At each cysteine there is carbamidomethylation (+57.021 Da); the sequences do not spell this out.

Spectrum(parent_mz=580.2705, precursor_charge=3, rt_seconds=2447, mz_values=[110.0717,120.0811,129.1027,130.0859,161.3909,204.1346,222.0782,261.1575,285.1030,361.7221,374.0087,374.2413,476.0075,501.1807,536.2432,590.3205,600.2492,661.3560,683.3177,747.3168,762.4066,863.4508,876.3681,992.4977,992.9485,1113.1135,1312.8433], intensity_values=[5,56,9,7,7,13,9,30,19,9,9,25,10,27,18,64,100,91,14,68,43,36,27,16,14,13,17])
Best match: HM(ox)TDVFETTASELGGK
Reliability: secure
Mods: oxidation on M2
Molecular formula: C73H115N19O28S
Mass error: +1.0 ppm
Backbone bonds with an ion: 11 of 15
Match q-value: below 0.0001
Assigned peaks: 110.0717 [H immonium], 120.0811 [F immonium], 129.1027 [y1-H2O], 130.0859 [y1-NH3], 204.1346 [y2], 261.1575 [y3], 285.1030 [b2], 374.2413 [y4], 501.1807 [b4], 590.3205 [y6], 600.2492 [b5], 661.3560 [y7], 683.3177 [b6-CH4SO], 747.3168 [b6], 762.4066 [y8], 863.4508 [y9], 876.3681 [b7], 992.4977 [y10]

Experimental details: The analysed material came from Staphylococcus aureus. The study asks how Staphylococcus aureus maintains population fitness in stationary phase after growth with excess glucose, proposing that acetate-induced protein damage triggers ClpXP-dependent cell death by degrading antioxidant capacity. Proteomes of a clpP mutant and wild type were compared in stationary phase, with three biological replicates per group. The sample was digested using trypsin. Measurements were performed with Orbitrap Fusion Lumos as the instrument.